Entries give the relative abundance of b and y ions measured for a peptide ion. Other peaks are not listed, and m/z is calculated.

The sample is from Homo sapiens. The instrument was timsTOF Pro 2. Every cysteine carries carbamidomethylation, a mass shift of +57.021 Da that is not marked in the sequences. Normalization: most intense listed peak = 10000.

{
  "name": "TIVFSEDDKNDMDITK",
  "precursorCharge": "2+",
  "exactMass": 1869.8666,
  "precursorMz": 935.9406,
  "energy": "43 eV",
  "peakList": [[215.139, 8940, "b(2)"], [248.160, 10000, "y(2)"], [314.207, 6089, "b(3)"], [361.245, 8047, "y(3)"], [461.276, 5474, "b(4)"], [476.271, 5586, "y(4)"], [607.312, 3521, "y(5)"], [722.339, 7095, "y(6)"], [836.382, 5249, "y(7)"], [964.477, 7148, "y(8)"], [1510.637, 1676, "b(13)"]]
}

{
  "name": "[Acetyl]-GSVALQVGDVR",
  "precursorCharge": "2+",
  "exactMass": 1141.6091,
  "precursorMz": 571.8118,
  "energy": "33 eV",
  "peakList": [[357.177, 1753, "b(4)"], [446.236, 3196, "y(4)"], [470.261, 3384, "b(5)"], [545.304, 7422, "y(5)"], [673.363, 10000, "y(6)"], [697.388, 1615, "b(7)"], [786.447, 2166, "y(7)"]]
}

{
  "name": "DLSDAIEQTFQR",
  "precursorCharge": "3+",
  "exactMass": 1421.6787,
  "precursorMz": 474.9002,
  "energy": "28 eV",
  "peakList": [[303.178, 7324, "y(2)"], [431.177, 7104, "b(4)"], [450.246, 4043, "y(3)"], [502.214, 10000, "b(5)"], [551.294, 6558, "y(4)"], [679.352, 4973, "y(5)"], [808.395, 5737, "y(6)"], [921.479, 5957, "y(7)"]]
}

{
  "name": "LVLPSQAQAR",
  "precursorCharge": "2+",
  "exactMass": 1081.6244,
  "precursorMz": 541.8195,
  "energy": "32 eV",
  "peakList": [[326.244, 2732, "b(3)"], [374.215, 2195, "y(3)"], [423.297, 3391, "b(4)"], [445.252, 3342, "y(4)"], [573.310, 1975, "y(5)"], [660.342, 3635, "y(6)"], [757.395, 10000, "y(7)"], [870.479, 3804, "y(8)"]]
}